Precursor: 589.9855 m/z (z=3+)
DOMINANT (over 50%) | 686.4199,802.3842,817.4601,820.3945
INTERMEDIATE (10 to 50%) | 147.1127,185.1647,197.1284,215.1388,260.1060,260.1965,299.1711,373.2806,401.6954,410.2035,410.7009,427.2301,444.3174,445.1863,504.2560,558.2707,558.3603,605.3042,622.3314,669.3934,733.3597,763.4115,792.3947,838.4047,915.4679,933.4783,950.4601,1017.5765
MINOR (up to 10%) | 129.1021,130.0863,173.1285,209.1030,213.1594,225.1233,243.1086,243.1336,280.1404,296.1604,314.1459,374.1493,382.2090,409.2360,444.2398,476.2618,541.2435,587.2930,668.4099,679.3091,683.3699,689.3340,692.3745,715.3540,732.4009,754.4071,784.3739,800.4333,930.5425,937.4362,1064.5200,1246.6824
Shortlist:
- ELAAHTQSIMQNALIK | 99%
Modified residues: none | Chemical formula: C76H130N22O24S | Matched intensity: 70% | Bonds covered: 12 of 15 | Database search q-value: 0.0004 | Observed mass: 1766.935 Da
Ions assigned: [(817.4601, "y(7)"), (820.3945, "b(8)-H2O"), (686.4199, "y(6)"), (215.1388, "a(2)"), (558.3603, "y(5)"), (733.3597, "b(7)-H2O"), (669.3934, "y(6)-NH3"), (260.1965, "y(2)"), (147.1127, "y(1)"), (605.3042, "b(6)-H2O"), (504.2560, "b(5)-H2O"), (933.4783, "b(9)-H2O"), (445.1863, "internal-MQNA"), (838.4047, "b(8)"), (299.1711, "internal-NAL"), (427.2301, "internal-QNAL"), (410.7009, "b(8)-H2O 2+"), (1017.5765, "y(9)"), (444.3174, "y(4)"), (763.4115, "y(14) 2+"), (260.1060, "internal-MQ"), (373.2806, "y(3)"), (225.1233, "b(2)-H2O"), (314.1459, "internal-QNA"), (930.5425, "y(8)"), (280.1404, "internal-AAH"), (689.3340, "b(13)-H2O 2+"), (130.0863, "y(1)-NH3"), (692.3745, "y(12) 2+"), (683.3699, "y(12)-H2O 2+"), (296.1604, "b(3)-H2O"), (409.2360, "y(7) 2+"), (374.1493, "internal-MQN"), (243.1336, "b(2)"), (1246.6824, "y(11)"), (129.1021, "y(1)-H2O"), (243.1086, "internal-QN"), (209.1030, "internal-AH"), (754.4071, "y(14)-H2O 2+"), (800.4333, "y(7)-NH3"), (1064.5200, "b(10)-H2O")]

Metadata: The proteins had been digested by trypsin. Instrument used: Orbitrap Fusion.